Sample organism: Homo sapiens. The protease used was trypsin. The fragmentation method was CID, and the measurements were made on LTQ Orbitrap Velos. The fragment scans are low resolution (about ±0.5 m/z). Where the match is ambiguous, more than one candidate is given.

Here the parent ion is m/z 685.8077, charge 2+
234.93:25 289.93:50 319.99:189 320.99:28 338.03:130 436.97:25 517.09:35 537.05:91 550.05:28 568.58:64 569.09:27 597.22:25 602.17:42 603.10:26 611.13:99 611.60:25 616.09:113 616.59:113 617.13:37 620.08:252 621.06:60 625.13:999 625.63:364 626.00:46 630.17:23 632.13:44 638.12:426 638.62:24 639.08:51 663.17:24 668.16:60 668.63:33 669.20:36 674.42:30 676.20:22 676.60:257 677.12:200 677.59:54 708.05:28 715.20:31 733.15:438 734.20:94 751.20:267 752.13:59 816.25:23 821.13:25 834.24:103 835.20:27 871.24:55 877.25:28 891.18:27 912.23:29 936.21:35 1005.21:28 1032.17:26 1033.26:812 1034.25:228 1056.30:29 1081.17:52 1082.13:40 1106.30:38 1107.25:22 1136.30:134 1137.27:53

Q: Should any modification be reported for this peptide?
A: No reportable modification.

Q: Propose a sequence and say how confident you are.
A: SSYPGQITGNMIC
Certainty: 99%

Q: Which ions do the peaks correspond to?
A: 234.93 y2; 319.99 b3-H2O; 338.03 b3; 537.05 y5; 602.17 b6-H2O; 620.08 b6; 638.12 y6; 676.60 precursor-H2O++; 715.20 b7-H2O; 733.15 b7; 751.20 y7; 752.13 y7 iso1; 816.25 b8-H2O; 834.24 b8; 835.20 b8 iso1; 891.18 b9; 936.21 y9; 1033.26 y10; 1034.25 y10 iso1; 1136.30 b11; 1137.27 b11 iso1

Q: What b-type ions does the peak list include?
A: b3, b6, b7, b8, b9 and b11.

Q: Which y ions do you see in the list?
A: y2, y5, y6, y7, y9 and y10.

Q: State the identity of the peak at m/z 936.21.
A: The ion observed at m/z 936.21 is y9. It represents the last 9 residues (GQITGNMIC), charge 1+.